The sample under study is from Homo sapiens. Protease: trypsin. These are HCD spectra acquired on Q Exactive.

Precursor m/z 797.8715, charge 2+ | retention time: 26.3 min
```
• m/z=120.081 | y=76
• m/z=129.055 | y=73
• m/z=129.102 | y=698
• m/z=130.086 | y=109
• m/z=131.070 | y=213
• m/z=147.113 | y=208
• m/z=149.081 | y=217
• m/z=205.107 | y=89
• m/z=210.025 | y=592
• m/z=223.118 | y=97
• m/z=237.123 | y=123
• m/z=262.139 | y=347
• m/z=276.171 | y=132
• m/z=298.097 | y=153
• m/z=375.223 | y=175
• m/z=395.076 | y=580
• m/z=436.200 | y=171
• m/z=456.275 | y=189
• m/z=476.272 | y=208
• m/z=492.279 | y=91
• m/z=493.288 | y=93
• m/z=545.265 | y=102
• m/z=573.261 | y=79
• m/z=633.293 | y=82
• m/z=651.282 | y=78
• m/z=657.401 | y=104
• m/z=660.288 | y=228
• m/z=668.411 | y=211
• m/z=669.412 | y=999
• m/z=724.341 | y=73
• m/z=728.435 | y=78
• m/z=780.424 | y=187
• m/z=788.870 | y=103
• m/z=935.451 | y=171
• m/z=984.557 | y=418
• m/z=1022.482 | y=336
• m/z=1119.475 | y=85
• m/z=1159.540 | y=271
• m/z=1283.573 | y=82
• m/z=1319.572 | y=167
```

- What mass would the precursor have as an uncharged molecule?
  1593.728 Da, which is the difference m/z − 1.00728 multiplied by 2.

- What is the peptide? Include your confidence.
  FKC[+57.0215]HSGEC[+57.0215]ITLDK
Estimated probability: 99%

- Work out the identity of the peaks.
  {"immonium F": 120.081, "y1-H2O+": 129.102, "y1-NH3+": 130.086, "y1+": 147.113, "y2+": 262.139, "b2+": 276.171, "y3+": 375.223, "b3+": 436.200, "y4+": 476.272, "a4+": 545.265, "b4+": 573.261, "y11-H2O++": 651.282, "b5+": 660.288, "y12++": 724.341, "parent-H2O++": 788.870, "y8+": 935.451, "y9+": 1022.482, "b9+": 1119.475, "y10+": 1159.540, "y11+": 1319.572}

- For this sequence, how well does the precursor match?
  The m/z should be 797.8713 in theory, so the error is +0.3 ppm.